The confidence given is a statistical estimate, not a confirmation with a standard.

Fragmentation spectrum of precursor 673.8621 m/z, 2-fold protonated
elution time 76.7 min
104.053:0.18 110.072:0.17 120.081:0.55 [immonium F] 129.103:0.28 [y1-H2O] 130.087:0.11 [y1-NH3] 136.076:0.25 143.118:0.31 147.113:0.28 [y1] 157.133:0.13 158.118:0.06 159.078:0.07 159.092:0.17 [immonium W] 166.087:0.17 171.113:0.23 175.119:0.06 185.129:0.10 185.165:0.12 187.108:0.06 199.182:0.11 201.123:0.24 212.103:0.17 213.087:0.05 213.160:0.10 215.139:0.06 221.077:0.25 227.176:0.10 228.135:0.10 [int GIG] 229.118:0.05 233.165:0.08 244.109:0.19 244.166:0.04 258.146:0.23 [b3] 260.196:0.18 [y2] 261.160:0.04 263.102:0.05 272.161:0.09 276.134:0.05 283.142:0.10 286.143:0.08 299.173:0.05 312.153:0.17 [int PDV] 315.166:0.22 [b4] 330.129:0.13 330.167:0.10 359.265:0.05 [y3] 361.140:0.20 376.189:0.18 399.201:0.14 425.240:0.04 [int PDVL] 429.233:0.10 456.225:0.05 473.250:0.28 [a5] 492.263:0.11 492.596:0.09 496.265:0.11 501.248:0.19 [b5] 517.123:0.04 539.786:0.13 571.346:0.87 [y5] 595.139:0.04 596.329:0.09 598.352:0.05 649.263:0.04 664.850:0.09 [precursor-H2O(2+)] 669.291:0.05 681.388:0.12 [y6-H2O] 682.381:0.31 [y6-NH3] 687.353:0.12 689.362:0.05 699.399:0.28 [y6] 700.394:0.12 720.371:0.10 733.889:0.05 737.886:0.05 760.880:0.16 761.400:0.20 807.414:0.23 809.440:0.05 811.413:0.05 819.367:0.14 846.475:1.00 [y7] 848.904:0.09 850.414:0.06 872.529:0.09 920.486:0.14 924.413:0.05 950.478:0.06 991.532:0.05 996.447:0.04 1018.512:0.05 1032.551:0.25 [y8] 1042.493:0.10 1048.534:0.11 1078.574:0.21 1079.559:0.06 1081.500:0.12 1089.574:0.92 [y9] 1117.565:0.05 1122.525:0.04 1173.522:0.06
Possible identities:
#1 SGIGWFQPDVLK	0.99
Modified residues: none; Elemental formula: C64H95N15O17; Bond coverage: 8 of 11; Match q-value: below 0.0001; Source protein: BPI fold-containing family B member 1 (BPIFB1, Q8TDL5); Organism: Homo sapiens; Precursor neutral mass: 1345.710 Da

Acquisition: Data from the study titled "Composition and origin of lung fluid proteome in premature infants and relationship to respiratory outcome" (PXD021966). The sample was taken from Homo sapiens. Global proteomics of tracheal aspirate and plasma from intubated extremely premature infants with lung injury, to find the composition and origin of lung fluid proteins and candidate biomarkers of later respiratory outcome. This deposit contains tracheal aspirate and plasma runs from different infants. Experimental condition: material: tracheal aspirate; clinical group: intubated premature infant with lung injury. Digestion: trypsin. The spectra come from Q Exactive, and fragmentation was by HCD.